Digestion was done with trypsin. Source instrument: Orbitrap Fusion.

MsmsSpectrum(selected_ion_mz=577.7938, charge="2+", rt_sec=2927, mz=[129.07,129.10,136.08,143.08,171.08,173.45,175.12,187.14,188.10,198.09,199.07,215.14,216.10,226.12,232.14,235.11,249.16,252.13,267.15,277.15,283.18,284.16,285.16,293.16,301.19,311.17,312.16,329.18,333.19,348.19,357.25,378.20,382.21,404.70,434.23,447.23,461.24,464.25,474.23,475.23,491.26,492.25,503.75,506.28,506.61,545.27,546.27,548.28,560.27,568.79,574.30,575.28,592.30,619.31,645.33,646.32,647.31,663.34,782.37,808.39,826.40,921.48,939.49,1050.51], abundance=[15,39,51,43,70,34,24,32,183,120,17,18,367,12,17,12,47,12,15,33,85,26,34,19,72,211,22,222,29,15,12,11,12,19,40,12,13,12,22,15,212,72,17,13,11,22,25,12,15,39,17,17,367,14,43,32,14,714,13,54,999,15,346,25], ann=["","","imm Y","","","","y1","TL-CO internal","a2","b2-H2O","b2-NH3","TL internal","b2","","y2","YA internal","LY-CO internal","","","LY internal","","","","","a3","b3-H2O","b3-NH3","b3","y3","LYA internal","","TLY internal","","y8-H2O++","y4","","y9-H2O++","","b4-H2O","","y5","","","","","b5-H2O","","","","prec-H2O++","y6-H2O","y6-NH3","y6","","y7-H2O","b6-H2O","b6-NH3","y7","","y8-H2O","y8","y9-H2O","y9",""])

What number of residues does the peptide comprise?
The peptide has 11 residues.

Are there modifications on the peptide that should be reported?
No, none to report.

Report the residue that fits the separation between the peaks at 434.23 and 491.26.
The residue matching the gap of 57.03 is glycine (G), residue mass 57.02.

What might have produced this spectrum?
NTLYATGTTGR
Confidence: 0.99

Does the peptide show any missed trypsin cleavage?
No missed sites.

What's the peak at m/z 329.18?
At m/z 329.18: b3, corresponding to the first 3 residues (NTL), charge 1+.

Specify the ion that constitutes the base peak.
m/z 826.40 = y8; the last 8 residues (YATGTTGR), charge 1+.